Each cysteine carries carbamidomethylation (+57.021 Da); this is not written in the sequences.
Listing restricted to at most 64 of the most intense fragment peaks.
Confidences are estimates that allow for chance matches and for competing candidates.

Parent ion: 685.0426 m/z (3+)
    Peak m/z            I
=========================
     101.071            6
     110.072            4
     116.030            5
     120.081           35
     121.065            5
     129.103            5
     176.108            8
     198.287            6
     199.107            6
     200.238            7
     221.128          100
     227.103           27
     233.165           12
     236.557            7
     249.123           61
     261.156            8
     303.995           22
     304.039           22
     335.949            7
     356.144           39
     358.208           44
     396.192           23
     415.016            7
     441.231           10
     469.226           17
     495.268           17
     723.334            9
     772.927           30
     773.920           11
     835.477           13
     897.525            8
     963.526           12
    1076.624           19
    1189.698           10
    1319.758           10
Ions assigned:
  261.156 y2+ +NK
  358.208 y3+ +P
  495.268 y4+ +H
  835.477 y7+ +NII
  1076.624 y9+ +LQ
  1189.698 y10+ +I
  772.927 y13++ +PEE
  249.123 b2+ +TF
  396.192 b3+ +F
  129.103 y1-H2O+
  221.128 a2+
  199.107 int(PE-CO)
  227.103 int(PE)
  356.144 int(PEE)
  469.226 int(IPEE)
  101.071 imm Q
  110.072 imm H
  120.081 imm F
Best candidate: TFFIPEEILQNIIHPNK (very high)
Modifications: none; Chemical formula: C97H149N23O26; Mass error: +0.8 ppm; Bond coverage: 9 of 16; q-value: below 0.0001; Source protein: AAA family ATPase (HCBAA847_1706, A0AAI8QGR6); Protein's organism: Helicobacter cinaedi; Neutral mass: 2052.106 Da; Order not fixed by the main ion series: T1-F2, P5-E7, L9-Q10, N11-I13, N16-K17

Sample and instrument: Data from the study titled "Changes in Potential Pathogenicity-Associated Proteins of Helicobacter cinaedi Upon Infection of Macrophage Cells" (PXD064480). The biological material was derived from Helicobacter cinaedi CCUG 18818 = ATCC BAA-847. Sample conditions: strain: ATCC BAA-847. The protein sample was treated with trypsin for digestion. Instrument used: Q Exactive HF.